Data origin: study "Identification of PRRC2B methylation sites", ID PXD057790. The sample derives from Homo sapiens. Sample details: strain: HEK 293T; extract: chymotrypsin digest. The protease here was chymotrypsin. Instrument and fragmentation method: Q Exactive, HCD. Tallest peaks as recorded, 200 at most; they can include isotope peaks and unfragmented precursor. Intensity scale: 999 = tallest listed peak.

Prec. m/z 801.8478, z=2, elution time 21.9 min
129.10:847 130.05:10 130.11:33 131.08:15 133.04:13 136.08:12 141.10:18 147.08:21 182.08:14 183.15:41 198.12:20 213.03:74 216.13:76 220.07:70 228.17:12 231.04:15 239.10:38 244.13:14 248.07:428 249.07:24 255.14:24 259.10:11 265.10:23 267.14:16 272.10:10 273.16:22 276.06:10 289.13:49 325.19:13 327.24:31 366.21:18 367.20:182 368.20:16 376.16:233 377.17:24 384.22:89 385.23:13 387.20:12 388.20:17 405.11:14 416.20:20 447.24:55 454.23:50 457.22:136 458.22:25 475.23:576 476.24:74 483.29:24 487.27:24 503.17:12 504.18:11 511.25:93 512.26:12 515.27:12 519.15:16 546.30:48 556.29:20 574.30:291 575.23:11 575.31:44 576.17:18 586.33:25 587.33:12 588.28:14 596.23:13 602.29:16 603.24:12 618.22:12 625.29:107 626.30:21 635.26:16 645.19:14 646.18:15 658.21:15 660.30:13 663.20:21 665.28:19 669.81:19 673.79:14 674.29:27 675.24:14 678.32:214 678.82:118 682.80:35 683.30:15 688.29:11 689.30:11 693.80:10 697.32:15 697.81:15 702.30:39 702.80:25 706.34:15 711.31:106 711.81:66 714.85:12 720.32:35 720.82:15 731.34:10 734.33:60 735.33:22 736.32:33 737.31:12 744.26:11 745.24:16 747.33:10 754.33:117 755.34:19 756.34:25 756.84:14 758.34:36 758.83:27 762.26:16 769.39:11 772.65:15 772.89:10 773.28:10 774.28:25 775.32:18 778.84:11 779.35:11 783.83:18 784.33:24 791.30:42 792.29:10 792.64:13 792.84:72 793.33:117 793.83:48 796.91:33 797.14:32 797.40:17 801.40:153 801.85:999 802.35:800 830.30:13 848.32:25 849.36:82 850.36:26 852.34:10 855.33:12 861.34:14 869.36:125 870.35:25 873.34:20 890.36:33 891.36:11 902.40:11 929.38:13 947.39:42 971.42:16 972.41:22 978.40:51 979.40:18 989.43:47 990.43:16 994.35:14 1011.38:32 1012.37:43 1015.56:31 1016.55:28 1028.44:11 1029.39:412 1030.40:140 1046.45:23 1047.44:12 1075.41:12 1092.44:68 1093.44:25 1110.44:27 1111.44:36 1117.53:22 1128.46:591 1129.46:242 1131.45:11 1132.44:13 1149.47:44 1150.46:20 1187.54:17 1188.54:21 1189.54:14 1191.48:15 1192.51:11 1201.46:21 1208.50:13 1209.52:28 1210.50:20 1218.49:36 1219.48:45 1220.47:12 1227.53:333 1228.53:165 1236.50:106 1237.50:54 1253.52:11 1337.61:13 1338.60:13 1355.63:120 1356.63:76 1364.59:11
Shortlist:
* SC[+57.0215]KVVC[+57.0215]DENGSKGY (prob. 0.99)
Elemental formula: C64H103N19O25S2; Theoretical neutral mass: 1601.6814 Da; Mass error: -0.2 ppm; Explained intensity: 76%; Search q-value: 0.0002; Precursor neutral mass: 1601.681 Da; Residues whose order the peaks leave open: none
Assignments: 182.08 y1+; 239.10 y2+; 367.20 y3+; 454.23 y4+; 511.25 y5+; 625.29 y6+; 754.33 y7+; 869.36 y8+; 1029.39 y9+; 1128.46 y10+; 1227.53 y11+; 1355.63 y12+; 678.32 y12++; 758.34 y13++; 248.07 b2+; 376.16 b3+; 475.23 b4+; 574.30 b5+; 734.33 b6+; 849.36 b7+; 978.40 b8+; 1092.44 b9+; 1149.47 b10+; 1236.50 b11+; 1364.59 b12+; 682.80 b12++; 711.31 b13++; 736.32 y7-H2O+; 737.31 y7-NH3+; 852.34 y8-NH3+; 1011.38 y9-H2O+; 1012.37 y9-NH3+; 1110.44 y10-H2O+; 1111.44 y10-NH3+; 1209.52 y11-H2O+; 1210.50 y11-NH3+; 1337.61 y12-H2O+; 1338.60 y12-NH3+; 669.81 y12-NH3++; 457.22 b4-H2O+; 556.29 b5-H2O+; 1075.41 b9-NH3+; 1131.45 b10-H2O+; 1132.44 b10-NH3+; 1218.49 b11-H2O+; 1219.48 b11-NH3+; 673.79 b12-H2O++; 674.29 b12-NH3++; 702.30 b13-H2O++; 220.07 a2+; 447.24 a4+; 546.30 a5+; 1208.50 a11+; 792.84 p-H2O++; 793.33 p-NH3++; 801.85 p++; 198.12 int. SK-H2O; 216.13 int. SK; 228.17 int. KV; 255.14 int. GSK-H2O; 259.10 int. NGS; 273.16 int. GSK; 276.06 int. C[+57.0215]D; 289.13 int. C[+57.0215]K; 327.24 int. KVV; 387.20 int. NGSK; 388.20 int. C[+57.0215]KV; 405.11 int. C[+57.0215]DE; 487.27 int. C[+57.0215]KVV; 504.18 int. VC[+57.0215]DE; 519.15 int. C[+57.0215]DEN; 133.04 immonium C(cam); 136.08 immonium Y; 249.07 b2+ isotope; 368.20 y3+ isotope; 377.17 b3+ isotope; 476.24 b4+ isotope; 512.26 y5+ isotope; 575.31 b5+ isotope; 626.30 y6+ isotope; 678.82 y12++ isotope; 683.30 b12++ isotope; 702.80 b13-H2O++ isotope; 711.81 b13++ isotope; 735.33 b6+ isotope; 755.34 y7+ isotope; 758.83 y13++ isotope; 793.83 p-NH3++ isotope; 802.35 p++ isotope; 850.36 b7+ isotope; 979.40 b8+ isotope; 1030.40 y9+ isotope; 1093.44 b9+ isotope; 1129.46 y10+ isotope; 1150.46 b10+ isotope; 1220.47 b11-NH3+ isotope; 1228.53 y11+ isotope; 1237.50 b11+ isotope; 1356.63 y12+ isotope